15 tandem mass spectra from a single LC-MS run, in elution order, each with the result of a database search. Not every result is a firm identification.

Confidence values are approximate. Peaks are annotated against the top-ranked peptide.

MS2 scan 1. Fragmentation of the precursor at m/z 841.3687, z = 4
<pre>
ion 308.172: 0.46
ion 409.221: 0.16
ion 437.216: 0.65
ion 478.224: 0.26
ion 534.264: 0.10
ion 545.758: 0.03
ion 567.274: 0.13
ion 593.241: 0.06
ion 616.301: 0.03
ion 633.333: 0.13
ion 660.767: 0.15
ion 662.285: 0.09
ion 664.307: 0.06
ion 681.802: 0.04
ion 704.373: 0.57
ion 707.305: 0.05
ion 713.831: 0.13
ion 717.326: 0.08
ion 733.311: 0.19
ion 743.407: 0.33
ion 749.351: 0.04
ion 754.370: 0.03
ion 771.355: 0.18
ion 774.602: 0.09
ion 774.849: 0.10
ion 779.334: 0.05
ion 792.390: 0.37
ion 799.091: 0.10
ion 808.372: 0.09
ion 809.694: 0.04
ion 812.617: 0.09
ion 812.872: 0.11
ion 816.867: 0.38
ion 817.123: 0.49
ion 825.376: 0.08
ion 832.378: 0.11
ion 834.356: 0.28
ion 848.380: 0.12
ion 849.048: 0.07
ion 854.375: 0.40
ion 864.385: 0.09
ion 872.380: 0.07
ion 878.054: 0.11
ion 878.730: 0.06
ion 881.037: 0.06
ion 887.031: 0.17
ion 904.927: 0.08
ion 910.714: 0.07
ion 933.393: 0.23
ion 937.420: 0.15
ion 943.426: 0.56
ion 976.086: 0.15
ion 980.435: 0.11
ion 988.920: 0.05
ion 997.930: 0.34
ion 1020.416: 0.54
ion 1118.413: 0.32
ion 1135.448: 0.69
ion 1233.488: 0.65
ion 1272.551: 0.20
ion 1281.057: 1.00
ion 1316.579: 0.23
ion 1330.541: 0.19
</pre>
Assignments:
478.224 y4
593.241 y5 +D
1118.413 y10
779.334 y21^3
887.031 y24^3 +PPE
910.714 y25^3 +A
976.086 y27^3 +PV
308.172 b3 +VAH
437.216 b4 +E
534.264 b5 +P
633.333 b6 +V
704.373 b7 +A
808.372 b15^2
662.285 y6-98
733.311 y7-98
834.356 y8-98
1020.416 y10-98
1135.448 y11-98
681.802 y13-98^2
717.326 y14-98^2
825.376 y16-98^2
933.393 y18-98^2
997.930 y19-98^2
1281.057 y24-98^2
1316.579 y25-98^2
943.426 b18-17^2
409.221 a4
816.867 precursor-98^4
567.274 int PPEDK
817.123 precursor-98^4 isotope
Possible identities:
  VAHEPVAPPEDKESESEAKVDGETAS(ph)DSESR	90%
  VAHEPVAPPEDKESESEAKVDGET(ph)ASDSESR	5%
Positional isomers that this scan does not fully resolve.
Mods: phosphorylation on S26; Protein match: Phosphatidate cytidylyltransferase 2 (CDS2, O95674); Residues: 8-38; Stretches of unproven order: V1-H3, P8-E10, D11-E15, S16-D21, G22-S26, S28-R31

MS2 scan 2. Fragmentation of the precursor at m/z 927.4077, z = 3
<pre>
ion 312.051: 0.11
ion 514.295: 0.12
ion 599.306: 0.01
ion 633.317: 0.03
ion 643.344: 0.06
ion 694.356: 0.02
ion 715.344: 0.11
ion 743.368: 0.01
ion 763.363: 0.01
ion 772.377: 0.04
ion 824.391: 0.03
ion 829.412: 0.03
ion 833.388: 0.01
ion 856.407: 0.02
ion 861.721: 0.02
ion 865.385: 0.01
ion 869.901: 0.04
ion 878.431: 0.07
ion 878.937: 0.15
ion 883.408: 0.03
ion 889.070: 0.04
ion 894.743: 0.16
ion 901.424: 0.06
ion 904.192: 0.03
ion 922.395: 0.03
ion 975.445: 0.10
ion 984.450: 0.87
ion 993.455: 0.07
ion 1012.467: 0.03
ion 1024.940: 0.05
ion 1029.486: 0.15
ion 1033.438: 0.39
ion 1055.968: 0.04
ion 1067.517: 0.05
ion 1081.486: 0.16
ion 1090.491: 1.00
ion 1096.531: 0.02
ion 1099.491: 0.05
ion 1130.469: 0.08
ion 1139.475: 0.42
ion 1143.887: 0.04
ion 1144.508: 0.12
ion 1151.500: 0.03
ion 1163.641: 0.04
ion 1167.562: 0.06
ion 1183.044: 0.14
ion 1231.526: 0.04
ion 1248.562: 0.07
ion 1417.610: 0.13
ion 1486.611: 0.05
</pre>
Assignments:
514.295 y4
643.344 y5 +E
772.377 y6 +E
901.424 y7 +E
1029.486 y8 +Q
1144.508 y9 +D
1417.610 y12 +GTD
1033.438 y17^2
1139.475 y19^2 +PD
715.344 b7
883.408 y7-18
1012.467 y8-17
1486.611 y13-98
984.450 y17-98^2
1090.491 y19-98^2
1130.469 y19-18^2
1183.044 y21-98^2
1248.562 y22-98^2
633.317 b12-98^2
894.743 precursor-98^3
Possible identities:
  VSMGKPDPLRDS(ph)GTDDQEEEPLER	98%
Mods: phosphorylation on S12; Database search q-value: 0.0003; Protein match: Ribonuclease H2 subunit C (RNASEH2C, Q8TDP1); Residues: 91-114; Stretches of unproven order: V1-K5, P6-D7, P8-S12, G13-D15, P21-R24

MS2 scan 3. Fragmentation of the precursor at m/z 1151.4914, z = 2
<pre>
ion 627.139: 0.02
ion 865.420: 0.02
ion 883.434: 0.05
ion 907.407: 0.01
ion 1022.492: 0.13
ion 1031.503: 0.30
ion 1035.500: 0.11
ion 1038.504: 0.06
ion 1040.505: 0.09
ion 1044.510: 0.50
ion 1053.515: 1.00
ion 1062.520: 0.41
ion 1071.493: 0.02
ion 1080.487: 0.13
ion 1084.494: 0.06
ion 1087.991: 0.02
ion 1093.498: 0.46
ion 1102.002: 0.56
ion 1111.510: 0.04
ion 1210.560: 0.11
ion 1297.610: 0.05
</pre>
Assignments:
883.434 y7
1210.560 y10 +PET
1297.610 y11 +S
865.420 y7-18
907.407 b8-98
Possible identities:
  KRPTS(ph)TSS(ph)SPETPEFSTFR	10%
  KRPTSTS(ph)S(ph)SPETPEFSTFR	10%
  KRPTST(ph)SS(ph)SPETPEFSTFR	5%
  KRPT(ph)STSS(ph)SPETPEFSTFR	5%
Positional isomers that this scan does not fully resolve.

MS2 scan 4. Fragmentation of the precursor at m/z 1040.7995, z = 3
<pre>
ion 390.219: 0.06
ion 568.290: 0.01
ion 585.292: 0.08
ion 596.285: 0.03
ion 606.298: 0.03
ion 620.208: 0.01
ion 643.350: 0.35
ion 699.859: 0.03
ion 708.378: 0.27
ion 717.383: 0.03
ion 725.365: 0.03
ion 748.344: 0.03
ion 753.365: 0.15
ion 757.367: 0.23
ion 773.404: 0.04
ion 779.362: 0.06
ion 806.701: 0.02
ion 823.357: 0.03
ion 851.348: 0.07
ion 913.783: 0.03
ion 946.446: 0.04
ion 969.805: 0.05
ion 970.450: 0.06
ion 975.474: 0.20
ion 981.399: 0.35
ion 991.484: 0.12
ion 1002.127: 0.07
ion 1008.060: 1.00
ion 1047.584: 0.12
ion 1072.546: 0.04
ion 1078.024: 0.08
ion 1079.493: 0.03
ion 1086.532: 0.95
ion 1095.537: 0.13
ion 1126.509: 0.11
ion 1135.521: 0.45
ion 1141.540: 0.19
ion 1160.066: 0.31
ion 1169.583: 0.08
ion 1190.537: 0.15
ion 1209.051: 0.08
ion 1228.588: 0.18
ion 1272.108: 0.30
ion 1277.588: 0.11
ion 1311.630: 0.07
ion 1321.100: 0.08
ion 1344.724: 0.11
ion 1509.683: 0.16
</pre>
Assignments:
643.350 y6
596.285 y11^2
757.367 y14^2 +PPQ
1135.521 y20^2
1209.051 y21^2 +F
1277.588 y22^2 +H
1321.100 y23^2 +S
851.348 b7
1190.537 b10 +PIE
708.378 y14-98^2
1086.532 y20-98^2
1126.509 y20-18^2
1160.066 y21-98^2
1228.588 y22-98^2
1272.108 y23-98^2
606.298 b6-98
753.365 b7-98
1509.683 b13-98
Possible identities:
  ANT(ph)LSHFPIEC(cam)QEPPQPARGS(ph)PGVSQR	85%
Mods: phosphorylation on T3, carbamidomethylation on C11 and phosphorylation on S21; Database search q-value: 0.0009; Protein match: TBC1 domain family member 1 (TBC1D1, Q86TI0); Residues: 594-620; Stretches of unproven order: A1-L4, P8-E10, C11-E13, P14-Q16, P17-S21, P22-R27

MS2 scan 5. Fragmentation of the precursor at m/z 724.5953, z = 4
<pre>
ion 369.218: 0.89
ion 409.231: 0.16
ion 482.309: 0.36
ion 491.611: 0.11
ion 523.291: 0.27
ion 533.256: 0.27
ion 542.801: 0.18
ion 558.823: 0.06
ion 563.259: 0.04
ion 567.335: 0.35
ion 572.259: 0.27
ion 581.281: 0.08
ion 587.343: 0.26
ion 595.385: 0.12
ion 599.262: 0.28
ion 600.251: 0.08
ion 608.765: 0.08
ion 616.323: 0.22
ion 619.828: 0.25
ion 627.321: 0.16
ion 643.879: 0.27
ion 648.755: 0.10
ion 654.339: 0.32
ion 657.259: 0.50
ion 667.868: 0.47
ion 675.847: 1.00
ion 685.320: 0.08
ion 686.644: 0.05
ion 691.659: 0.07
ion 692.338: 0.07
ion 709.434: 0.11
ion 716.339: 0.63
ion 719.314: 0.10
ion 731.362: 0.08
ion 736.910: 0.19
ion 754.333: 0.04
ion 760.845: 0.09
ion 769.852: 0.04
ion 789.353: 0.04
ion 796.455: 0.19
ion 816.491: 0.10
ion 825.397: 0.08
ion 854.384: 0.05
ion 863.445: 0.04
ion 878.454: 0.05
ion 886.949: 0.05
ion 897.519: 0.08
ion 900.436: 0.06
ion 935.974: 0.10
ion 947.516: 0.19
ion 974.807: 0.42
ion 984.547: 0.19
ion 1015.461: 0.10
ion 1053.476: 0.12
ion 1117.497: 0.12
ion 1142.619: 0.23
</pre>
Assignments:
369.218 y3 +PPR
482.309 y4 +I
595.385 y5 +I
709.434 y6 +N
796.455 y7 +S
897.519 y8 +T
984.547 y9 +S
1142.619 y11 +SA
863.445 y18^2
Possible identities:
  TVSS(ph)PPTS(ph)PRPGSAATVSASTSNIIPPR	30%
  TVSS(ph)PPTSPRPGS(ph)AATVSASTSNIIPPR	10%
  TVS(ph)S(ph)PPTSPRPGSAATVSASTSNIIPPR	5%
  T(ph)VSSPPTS(ph)PRPGSAATVSASTSNIIPPR	5%
Positional isomers that this scan does not fully resolve.

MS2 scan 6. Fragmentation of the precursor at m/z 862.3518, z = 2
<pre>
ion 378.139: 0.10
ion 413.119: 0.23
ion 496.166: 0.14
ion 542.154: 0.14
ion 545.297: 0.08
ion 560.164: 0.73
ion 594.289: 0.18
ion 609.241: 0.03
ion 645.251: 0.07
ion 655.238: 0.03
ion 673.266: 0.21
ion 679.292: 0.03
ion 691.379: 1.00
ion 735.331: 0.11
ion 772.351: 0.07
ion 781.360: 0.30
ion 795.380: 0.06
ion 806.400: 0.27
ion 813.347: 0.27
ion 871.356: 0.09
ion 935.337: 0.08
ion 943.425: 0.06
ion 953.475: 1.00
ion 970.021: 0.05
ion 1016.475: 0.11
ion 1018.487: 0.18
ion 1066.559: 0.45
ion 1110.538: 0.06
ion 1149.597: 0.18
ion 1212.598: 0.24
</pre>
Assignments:
691.379 y6
806.400 y7 +D
953.475 y8 +F
1066.559 y9 +I
1149.597 y10-64
560.164 b5-98
935.337 b8-98
813.347 precursor-98^2
Possible identities:
  (ac)-S(ph)GDEM(ox)IFDPTMSKK	90%
Mods: acetylation on the N-terminus, phosphorylation on S1 and oxidation on M5; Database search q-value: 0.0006; Protein match: Eukaryotic translation initiation factor 2 subunit 2 (EIF2S2, P20042); Residues: 2-15; Stretches of unproven order: S1-M5, P9-K14

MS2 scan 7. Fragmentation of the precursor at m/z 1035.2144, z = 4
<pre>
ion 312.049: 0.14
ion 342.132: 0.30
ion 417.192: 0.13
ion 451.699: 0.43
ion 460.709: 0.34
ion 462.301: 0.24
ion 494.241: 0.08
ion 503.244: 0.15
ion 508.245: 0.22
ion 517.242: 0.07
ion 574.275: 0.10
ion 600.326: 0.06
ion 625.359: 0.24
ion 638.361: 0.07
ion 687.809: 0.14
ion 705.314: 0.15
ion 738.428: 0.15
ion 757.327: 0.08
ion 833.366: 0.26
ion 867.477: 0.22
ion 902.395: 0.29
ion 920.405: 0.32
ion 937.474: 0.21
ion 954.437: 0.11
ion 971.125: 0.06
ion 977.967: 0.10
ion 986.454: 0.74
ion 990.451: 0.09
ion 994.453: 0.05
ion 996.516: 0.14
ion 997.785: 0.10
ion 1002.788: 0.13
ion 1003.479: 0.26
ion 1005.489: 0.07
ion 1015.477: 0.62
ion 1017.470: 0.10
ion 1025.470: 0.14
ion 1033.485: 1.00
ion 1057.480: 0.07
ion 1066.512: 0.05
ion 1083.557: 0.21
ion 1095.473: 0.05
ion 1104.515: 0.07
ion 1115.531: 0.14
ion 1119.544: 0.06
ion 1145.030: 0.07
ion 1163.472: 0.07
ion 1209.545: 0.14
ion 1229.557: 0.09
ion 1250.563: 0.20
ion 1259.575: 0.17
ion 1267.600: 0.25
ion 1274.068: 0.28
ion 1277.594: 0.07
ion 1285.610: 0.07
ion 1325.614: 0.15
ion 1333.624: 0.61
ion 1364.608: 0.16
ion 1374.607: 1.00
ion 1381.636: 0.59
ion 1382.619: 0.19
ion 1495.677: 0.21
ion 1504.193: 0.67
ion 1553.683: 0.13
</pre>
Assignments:
462.301 y4
625.359 y5 +Y
738.428 y6 +L
867.477 y7 +E
996.516 y8 +E
1083.557 y9 +S
1285.610 y11 +DS
1382.619 y23^2
574.275 b5
705.314 b6 +M
833.366 b7 +Q
417.192 b7^2
920.405 b8 +S
460.709 b8^2
1033.485 b9 +L
517.242 b9^2
1259.575 b11 +PE
1374.607 b12 +D
687.809 b12^2
1066.512 y9-17
1267.600 y11-18
1381.636 y12-18
1333.624 y23-98^2
1495.677 y25-18^2
1504.193 y26-98^2
902.395 b8-18
451.699 b8-18^2
1015.477 b9-18
508.245 b9-18^2
1005.489 a9
342.132 int PED
Possible identities:
  AHVEHMQSLPEDPLETS(ph)KEEEELNDSSEELYTTIK	40%
  AHVEHMQSLPEDPLET(ph)SKEEEELNDSSEELYTTIK	30%
  AHVEHMQSLPEDPLETSKEEEELNDS(ph)SEELYTTIK	15%
Positional isomers that this scan does not fully resolve.
Protein match: PR domain zinc finger protein 2 (PRDM2, Q13029); Residues: 1240-1274

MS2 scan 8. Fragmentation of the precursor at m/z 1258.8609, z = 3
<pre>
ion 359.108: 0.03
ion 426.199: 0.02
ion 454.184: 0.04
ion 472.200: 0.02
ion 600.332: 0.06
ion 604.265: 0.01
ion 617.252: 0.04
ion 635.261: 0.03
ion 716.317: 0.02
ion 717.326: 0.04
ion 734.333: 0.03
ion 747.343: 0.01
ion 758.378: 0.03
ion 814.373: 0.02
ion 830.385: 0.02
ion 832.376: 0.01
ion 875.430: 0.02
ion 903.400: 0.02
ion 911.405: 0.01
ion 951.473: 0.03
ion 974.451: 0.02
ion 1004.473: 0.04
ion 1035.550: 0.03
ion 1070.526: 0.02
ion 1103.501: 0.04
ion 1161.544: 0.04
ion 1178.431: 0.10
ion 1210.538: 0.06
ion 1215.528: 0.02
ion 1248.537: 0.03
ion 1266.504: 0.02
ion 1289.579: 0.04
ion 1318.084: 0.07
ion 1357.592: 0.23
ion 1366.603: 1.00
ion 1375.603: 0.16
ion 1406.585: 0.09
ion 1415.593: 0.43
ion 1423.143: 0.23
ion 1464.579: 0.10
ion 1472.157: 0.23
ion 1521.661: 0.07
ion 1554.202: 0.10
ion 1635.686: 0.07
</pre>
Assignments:
747.343 y5
875.430 y6 +K
1004.473 y7 +E
1248.537 y9 +ED
1464.579 y22^2
472.200 b4
635.261 b5 +Y
734.333 b6 +V
1415.593 y22-98^2
1521.661 y24-98^2
454.184 b4-18
617.252 b5-18
716.317 b6-18
830.385 b7-17
Possible identities:
  ENDLYVLPPLQEEEKHS(ph)S(ph)EEEDEKEWQER	90%
Mods: phosphorylation on S17 and phosphorylation on S18; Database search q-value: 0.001; Protein match: DNA excision repair protein ERCC-5 (ERCC5, P28715); Residues: 140-168; Stretches of unproven order: E1-L4, P8-E20, E21-D22, E25-R29

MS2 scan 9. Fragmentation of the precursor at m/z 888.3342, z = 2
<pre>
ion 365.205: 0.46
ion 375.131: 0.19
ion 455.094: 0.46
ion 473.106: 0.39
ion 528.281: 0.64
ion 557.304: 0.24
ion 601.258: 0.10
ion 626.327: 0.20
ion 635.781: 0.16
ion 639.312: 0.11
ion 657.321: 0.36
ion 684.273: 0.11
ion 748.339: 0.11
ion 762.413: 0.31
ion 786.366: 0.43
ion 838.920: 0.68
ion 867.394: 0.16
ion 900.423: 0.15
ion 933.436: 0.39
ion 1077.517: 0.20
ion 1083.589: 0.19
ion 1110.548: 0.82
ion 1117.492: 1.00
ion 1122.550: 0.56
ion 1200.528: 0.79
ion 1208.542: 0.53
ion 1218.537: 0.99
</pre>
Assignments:
528.281 y4
657.321 y5 +E
786.366 y6 +E
933.436 y7 +F
639.312 y5-18
1117.492 y9-98
1218.537 y10-98
Possible identities:
  NANC(cam)TS(ph)DFEEYFAK	85%
  NANC(cam)T(ph)SDFEEYFAK	5%
Positional isomers that this scan does not fully resolve.
Mods: carbamidomethylation on C4 and phosphorylation on S6; Protein match: Zinc finger E-box-binding homeobox 2 (ZEB2, O60315); Residues: 137-150; Stretches of unproven order: N1-D7, Y11-K14

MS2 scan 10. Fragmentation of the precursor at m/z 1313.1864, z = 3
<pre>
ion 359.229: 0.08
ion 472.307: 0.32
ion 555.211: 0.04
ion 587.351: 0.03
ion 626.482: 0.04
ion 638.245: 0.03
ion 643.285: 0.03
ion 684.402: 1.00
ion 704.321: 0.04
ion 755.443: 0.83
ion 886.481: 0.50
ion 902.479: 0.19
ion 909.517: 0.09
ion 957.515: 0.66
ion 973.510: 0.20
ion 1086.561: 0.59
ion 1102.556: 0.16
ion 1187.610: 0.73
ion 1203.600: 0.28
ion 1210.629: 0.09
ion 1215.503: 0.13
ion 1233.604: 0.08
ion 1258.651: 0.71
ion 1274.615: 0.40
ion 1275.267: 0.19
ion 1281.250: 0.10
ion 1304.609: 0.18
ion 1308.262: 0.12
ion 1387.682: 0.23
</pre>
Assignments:
587.351 y5
684.402 y6 +P
755.443 y7 +A
886.481 y8 +M
957.515 y9 +A
1086.561 y10 +E
1187.610 y11 +T
1258.651 y12 +A
1387.682 y13 +E
Possible identities:
  IDEPST(ph)PYHSM(ox)MGDDEDAC(cam)SDTEATEAMAPDILAR	30%
  IDEPSTPYHSM(ox)MGDDEDAC(cam)S(ph)DTEATEAMAPDILAR	15%
  IDEPS(ph)TPYHSM(ox)MGDDEDAC(cam)SDTEATEAMAPDILAR	15%
  IDEPSTPYHS(ph)M(ox)MGDDEDAC(cam)SDTEATEAMAPDILAR	10%
Positional isomers that this scan does not fully resolve.

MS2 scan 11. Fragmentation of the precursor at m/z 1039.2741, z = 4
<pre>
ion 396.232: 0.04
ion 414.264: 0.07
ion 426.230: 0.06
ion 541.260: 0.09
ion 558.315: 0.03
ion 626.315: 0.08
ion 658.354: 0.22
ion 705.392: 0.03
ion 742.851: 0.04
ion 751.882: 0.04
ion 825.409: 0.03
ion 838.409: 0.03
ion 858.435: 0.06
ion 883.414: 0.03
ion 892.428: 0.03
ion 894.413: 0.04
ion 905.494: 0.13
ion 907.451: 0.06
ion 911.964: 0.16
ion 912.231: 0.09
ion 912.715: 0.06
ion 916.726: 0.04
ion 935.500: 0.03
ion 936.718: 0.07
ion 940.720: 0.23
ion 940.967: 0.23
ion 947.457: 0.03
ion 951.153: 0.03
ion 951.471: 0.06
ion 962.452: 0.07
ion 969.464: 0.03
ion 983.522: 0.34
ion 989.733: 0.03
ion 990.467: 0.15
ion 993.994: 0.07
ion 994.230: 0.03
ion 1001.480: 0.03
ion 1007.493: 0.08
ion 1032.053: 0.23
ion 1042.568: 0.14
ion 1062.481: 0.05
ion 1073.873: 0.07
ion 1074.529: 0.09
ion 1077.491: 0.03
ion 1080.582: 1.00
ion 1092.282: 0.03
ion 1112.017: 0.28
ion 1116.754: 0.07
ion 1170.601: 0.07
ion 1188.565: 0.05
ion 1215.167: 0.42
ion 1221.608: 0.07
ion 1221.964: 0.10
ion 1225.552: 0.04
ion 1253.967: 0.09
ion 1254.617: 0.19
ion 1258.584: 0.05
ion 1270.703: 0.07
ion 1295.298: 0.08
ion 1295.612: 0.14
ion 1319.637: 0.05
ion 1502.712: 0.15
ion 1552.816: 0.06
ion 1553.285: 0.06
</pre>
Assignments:
414.264 y4
558.315 y6 +GS
705.392 y7 +F
905.494 y9 +SL
1042.568 y10 +H
983.522 y18^2
1032.053 y19^2 +P
1080.582 y20^2 +P
1073.873 y30^3
396.232 b4
935.500 b9
Possible identities:
  NAPLPSLQNGPNT(ph)PNKPSSPPPPQQFVVQHSLFGSPVAK	40%
  NAPLPSLQNGPNTPNKPSS(ph)PPPPQQFVVQHSLFGSPVAK	30%
  NAPLPSLQNGPNTPNKPS(ph)SPPPPQQFVVQHSLFGSPVAK	10%
  NAPLPS(ph)LQNGPNTPNKPSSPPPPQQFVVQHSLFGSPVAK	5%
Positional isomers that this scan does not fully resolve.
Protein match: Myocardin-related transcription factor B (MRTFB, Q9ULH7); Residues: 829-867

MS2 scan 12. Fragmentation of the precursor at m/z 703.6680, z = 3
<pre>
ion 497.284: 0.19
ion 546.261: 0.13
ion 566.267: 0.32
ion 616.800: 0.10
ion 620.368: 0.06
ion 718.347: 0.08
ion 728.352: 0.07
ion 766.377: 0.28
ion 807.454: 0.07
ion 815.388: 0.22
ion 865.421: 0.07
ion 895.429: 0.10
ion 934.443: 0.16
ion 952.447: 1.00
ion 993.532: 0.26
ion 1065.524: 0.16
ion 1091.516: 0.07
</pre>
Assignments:
566.267 y4
766.377 y6 +TV
895.429 y7 +E
952.447 y8 +G
1065.524 y9 +I
934.443 y8-18
Possible identities:
  TVLDTS(ph)YALIGETVNNYR	35%
  TVLDT(ph)SYALIGETVNNYR	20%
  TVLDTSY(ph)ALIGETVNNYR	15%
  T(ph)VLDTSYALIGETVNNYR	15%
Positional isomers that this scan does not fully resolve.
Protein match: Centromere protein C (CENPC, Q03188); Residues: 379-396

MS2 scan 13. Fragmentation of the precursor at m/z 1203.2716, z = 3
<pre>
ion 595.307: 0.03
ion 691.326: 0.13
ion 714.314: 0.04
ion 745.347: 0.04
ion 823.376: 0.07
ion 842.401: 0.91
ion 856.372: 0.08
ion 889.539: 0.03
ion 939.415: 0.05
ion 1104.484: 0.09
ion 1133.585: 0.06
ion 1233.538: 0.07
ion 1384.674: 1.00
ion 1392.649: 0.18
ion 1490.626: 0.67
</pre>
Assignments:
745.347 y6
842.401 y7 +P
1384.674 y13
856.372 b7
1104.484 b9 +TF
1233.538 b10 +E
1490.626 b12 +EQ
939.415 b8-18
1392.649 b12-98
Possible identities:
  RGS(ph)LQAYTFEEQPTLPVLLPTSSGLPPGWEEK	50%
  RGSLQAYT(ph)FEEQPTLPVLLPTSSGLPPGWEEK	5%
Positional isomers that this scan does not fully resolve.

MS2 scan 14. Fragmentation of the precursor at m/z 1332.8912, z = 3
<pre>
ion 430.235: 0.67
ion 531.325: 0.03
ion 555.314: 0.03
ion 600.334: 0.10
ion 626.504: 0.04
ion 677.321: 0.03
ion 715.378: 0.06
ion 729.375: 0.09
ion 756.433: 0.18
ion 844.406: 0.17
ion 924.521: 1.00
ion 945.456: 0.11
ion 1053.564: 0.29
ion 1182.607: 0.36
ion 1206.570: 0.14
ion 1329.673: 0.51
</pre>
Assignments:
430.235 y4
600.334 y6 +GI
729.375 y7 +E
715.378 b7
844.406 b8 +E
945.456 b9 +T
1206.570 b11 +FN
677.321 b12^2 +F
Possible identities:
  RSSGDVLETFNFLENADDS(ph)DEDEENDMIEGIPEGK	60%

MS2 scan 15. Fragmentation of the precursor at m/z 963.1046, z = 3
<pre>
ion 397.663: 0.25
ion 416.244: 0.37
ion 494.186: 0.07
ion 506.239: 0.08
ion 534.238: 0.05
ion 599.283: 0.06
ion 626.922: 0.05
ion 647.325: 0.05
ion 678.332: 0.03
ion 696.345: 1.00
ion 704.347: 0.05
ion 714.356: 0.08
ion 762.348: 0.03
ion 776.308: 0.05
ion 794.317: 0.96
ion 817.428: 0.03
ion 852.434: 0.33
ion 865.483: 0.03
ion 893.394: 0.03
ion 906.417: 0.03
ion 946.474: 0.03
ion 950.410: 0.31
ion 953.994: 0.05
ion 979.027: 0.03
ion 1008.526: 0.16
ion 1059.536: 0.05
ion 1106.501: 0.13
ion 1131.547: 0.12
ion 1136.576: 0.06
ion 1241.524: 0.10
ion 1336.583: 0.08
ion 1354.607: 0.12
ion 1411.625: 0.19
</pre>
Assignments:
794.317 y8
397.663 y8^2
893.394 y9 +V
950.410 y10 +G
1106.501 y12 +GV
1241.524 b11
1354.607 b12 +L
1411.625 b13 +G
599.283 y7-98
696.345 y8-98
776.308 y8-18
852.434 y10-98
1008.526 y12-98
1136.576 y13-98
1336.583 b12-18
534.238 int PYC(cam)L
647.325 int PYC(cam)LL
704.347 int PYC(cam)LLG
Possible identities:
  DVSGFSDPYC(cam)LLGIEQGVGVPGGS(ph)PGSR	70%
  DVSGFSDPYC(cam)LLGIEQGVGVPGGSPGS(ph)R	15%
Positional isomers that this scan does not fully resolve.
Protein match: Protein unc-13 homolog D (UNC13D, Q70J99); Residues: 127-154

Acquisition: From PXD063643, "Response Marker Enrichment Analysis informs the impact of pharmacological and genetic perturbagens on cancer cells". Derived from Homo sapiens. The sample: strain: P31/FUJ; material: acute myeloid leukaemia cell line cells; health: acute myeloid leukaemia; treatment: cytarabine; dose: 2 µM; time: 24 h; extract: phosphopeptide enrichment (TiO2). The sample was digested using trypsin. Instrument: Q Exactive.